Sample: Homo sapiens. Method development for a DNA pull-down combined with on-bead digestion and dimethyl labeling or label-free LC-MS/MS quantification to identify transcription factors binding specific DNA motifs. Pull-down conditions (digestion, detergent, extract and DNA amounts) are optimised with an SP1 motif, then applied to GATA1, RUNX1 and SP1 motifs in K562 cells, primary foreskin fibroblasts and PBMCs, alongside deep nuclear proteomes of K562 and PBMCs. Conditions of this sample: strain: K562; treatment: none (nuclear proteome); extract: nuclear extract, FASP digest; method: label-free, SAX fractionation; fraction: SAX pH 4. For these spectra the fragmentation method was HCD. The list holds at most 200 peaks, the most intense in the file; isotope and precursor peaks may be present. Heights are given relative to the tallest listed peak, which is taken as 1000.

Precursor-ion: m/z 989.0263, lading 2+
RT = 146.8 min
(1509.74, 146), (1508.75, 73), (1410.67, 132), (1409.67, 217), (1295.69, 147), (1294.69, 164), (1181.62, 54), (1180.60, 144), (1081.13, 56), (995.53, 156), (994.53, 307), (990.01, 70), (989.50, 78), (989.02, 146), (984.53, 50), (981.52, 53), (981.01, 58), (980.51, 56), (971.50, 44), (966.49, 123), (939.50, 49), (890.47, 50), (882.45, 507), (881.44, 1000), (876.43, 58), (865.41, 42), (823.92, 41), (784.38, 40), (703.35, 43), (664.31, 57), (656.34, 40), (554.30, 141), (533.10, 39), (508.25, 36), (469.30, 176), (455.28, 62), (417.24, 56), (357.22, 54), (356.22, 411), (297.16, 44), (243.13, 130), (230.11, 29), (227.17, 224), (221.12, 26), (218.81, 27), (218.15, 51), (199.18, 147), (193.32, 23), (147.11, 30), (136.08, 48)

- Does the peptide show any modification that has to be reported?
  Modifications to report: none.

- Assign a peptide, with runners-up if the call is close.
  ILELVDNWLPTEHAQAK [near certain]

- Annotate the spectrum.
  147.11 y1, 218.15 y2, 417.24 y4, 554.30 y5, 881.44 y8, 994.53 y9, 1180.60 y10, 1409.67 y12, 1508.75 y13, 227.17 b2, 356.22 b3, 469.30 b4, 966.49 b8-NH3, 199.18 a2, 980.51 prec-NH3++, 989.02 prec++, 243.13 internal LE, 455.28 internal LELV, 664.31 internal PTEHAQ, 357.22 b3 M+1, 882.45 y8 M+1, 981.01 prec-NH3++ M+1, 995.53 y9 M+1, 1410.67 y12 M+1

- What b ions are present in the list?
  b2, b3 and b4.

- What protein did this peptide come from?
  Condensin-2 complex subunit G2 (NCAPG2, Q86XI2), residues 722 to 738.